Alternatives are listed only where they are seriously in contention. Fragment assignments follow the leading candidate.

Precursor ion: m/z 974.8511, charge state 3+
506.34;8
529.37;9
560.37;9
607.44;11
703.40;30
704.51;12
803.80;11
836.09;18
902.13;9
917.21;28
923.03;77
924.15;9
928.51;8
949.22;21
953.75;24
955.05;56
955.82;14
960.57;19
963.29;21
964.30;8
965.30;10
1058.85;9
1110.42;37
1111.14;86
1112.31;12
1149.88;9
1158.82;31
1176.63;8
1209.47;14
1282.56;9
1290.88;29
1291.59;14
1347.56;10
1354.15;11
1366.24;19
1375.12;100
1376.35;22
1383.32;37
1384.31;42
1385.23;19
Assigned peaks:
y(5): 703.40
y(17)++: 1158.82
y(18)++: 1209.47
y(19)++: 1290.88
b(2): 506.34
b(3): 607.44
b(10)++: 836.09
b(19)++: 1375.12
b(19)+++: 917.21
y(16)++ or b(15)++: 1110.42
Likeliest peptide: (tmt)-IYTPMEYK(tmt)GELASYDMQLRR [0.90]
Mods: a TMT 6/10/11-plex tag on the N-terminus and a TMT 6/10/11-plex tag on K8
Chemical formula: C125[13C]8H210N30[15N]2O37S2
Calculated monoisotopic mass: 2921.5185 Da
Mass error: +4.4 ppm
Intensity explained: 33%
Bond coverage: 6 of 19
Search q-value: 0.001
Source protein: Isocitrate dehydrogenase [NAD] subunit, mitochondrial (Idh3b, Q91VA7)
Residues: 114-133
Organism: Mus musculus
Observed mass: 2921.531 Da
Order not shown by the fragments: P4-E10, L11-D15, M16-R19

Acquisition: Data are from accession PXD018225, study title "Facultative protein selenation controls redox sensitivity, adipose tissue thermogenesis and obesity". The sample is from Mus musculus. The proteins were cleaved with trypsin. MS instrument: LTQ Orbitrap Velos | fragmentation: CID. Expect fragment mass errors of up to 0.5 m/z.